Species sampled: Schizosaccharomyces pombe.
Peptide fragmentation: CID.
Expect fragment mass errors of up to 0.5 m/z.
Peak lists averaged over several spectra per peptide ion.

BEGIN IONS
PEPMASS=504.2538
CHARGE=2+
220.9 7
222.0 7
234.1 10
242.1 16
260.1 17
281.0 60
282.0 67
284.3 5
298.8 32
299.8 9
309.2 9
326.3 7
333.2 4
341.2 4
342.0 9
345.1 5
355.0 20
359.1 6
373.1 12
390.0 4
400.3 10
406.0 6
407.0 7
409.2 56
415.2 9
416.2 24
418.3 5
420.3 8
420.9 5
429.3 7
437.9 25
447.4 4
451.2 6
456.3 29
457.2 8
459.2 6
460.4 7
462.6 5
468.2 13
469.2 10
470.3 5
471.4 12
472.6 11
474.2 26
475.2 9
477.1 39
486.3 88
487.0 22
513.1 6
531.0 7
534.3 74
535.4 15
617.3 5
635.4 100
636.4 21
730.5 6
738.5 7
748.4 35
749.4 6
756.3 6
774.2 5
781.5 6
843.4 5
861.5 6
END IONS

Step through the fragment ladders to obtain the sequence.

Since the precursor at m/z 504.2538 has charge 2+, its neutral mass is 1006.493 Da.

y series (read from the C-terminus; start 19.018, water plus a proton):
y2 234.1: +215.1 = a gap (could be K/Q + S, or N + T, in either order)
y3 333.2: +99.1 = V
y4 420.3: +87.1 = S
y5 477.1: +56.8 = G
y6 534.3: +57.2 = G
y7 635.4: +101.1 = T
y8 748.4: +113.0 = L/I
Last y ion to MH+: 259.1 = a gap (could be C + R, or K/Q + M, in either order)

The b series is read from the N-terminus and starts from a proton (1.007):
b 260.1: +259.1 = a gap (could be C + R, or K/Q + M, in either order)
b 373.1: +113.0 = L/I
b 474.2: +101.1 = T
b 861.5: +387.3 = an open gap
From the end of the b ladder to the whole peptide (MH+, less water): 128.0 = K/Q

The complement of y 234.1 lies 87.1 from b 861.5: S

Result: [gap 259.1]LTGGSVS(K/Q), incomplete where a mass is shown. Each L may be isoleucine.

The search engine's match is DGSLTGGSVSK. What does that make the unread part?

259.1 = DGS (calculated 259.080)
The whole peptide comes to 1006.493 Da, against 1006.493 measured.

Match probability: 0.99
Peak labels:
234.1: y(2)
242.1: b(3)-18
260.1: b(3)
333.2: y(3)
345.1: a(4)
373.1: b(4)
418.3: y(9)(2+)
420.3: y(4)
437.9: y(10)-18(2+)
459.2: y(5)-18
474.2: b(5)
475.2: b(5) 13C
477.1: y(5)
534.3: y(6)
535.4: y(6) 13C
617.3: y(7)-18
635.4: y(7)
636.4: y(7) 13C
748.4: y(8)
749.4: y(8) 13C
756.3: b(9)-18
843.4: b(10)-18
861.5: b(10)